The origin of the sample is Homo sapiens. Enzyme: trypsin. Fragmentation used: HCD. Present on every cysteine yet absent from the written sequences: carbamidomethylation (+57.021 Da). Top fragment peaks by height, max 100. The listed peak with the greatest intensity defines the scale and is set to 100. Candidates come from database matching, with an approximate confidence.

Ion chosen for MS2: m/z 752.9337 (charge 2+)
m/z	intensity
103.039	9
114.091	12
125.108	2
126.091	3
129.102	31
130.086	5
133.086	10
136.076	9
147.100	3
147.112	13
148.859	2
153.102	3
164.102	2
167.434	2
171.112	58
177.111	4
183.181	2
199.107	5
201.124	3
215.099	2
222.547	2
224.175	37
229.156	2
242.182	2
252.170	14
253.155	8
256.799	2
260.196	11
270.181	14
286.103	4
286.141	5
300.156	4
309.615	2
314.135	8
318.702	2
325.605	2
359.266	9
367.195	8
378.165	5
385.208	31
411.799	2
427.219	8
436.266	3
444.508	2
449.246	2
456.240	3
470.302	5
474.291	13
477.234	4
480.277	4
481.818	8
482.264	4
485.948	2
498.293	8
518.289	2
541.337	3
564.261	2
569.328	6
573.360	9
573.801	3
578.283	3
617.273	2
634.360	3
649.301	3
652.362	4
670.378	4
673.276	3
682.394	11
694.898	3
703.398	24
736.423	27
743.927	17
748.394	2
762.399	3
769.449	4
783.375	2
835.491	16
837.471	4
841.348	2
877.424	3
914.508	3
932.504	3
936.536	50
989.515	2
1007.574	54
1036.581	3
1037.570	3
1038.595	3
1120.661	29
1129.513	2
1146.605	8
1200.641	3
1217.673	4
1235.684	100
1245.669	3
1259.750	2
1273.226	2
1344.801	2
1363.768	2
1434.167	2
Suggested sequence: (ac)-VKDLATVYVDVLK, probability 99%
Modified residues: acetylation on the N-terminus
Elemental formula: C70H117N15O21
Matched intensity: 65%
Bonds covered: 12 of 12
From protein: Apolipoprotein A-I (APOA1, P02647)
Protein positions: 35-47
Protein's organism: Homo sapiens
Precursor neutral mass: 1503.853 Da
Stretches of unproven order: none
Peak identities: a1 114.09 | y1-H2O 129.10 | y1-NH3 130.09 | imm Y 136.08 | y1 147.11 | internal TV 201.12 | b2-H2O 252.17 | b2-NH3 253.16 | y2 260.20 | b2 270.18 | internal DLA 300.16 | y3 359.27 | b3-H2O 367.20 | internal YVD 378.17 | b3 385.21 | y4 474.29 | internal VYVD 477.23 | b4-H2O 480.28 | b4 498.29 | a5 541.34 | b5 569.33 | y5 573.36 | b10^2 573.80 | b6-H2O 652.36 | b6 670.38 | y12^2 682.39 | y6 736.42 | parent-H2O^2 743.93 | b7 769.45 | y7 835.49 | b8 932.50 | y8 936.54 | y9 1007.57 | y10 1120.66 | b10 1146.61 | y11-H2O 1217.67 | y11 1235.68 | b11 1245.67 | y12 1363.77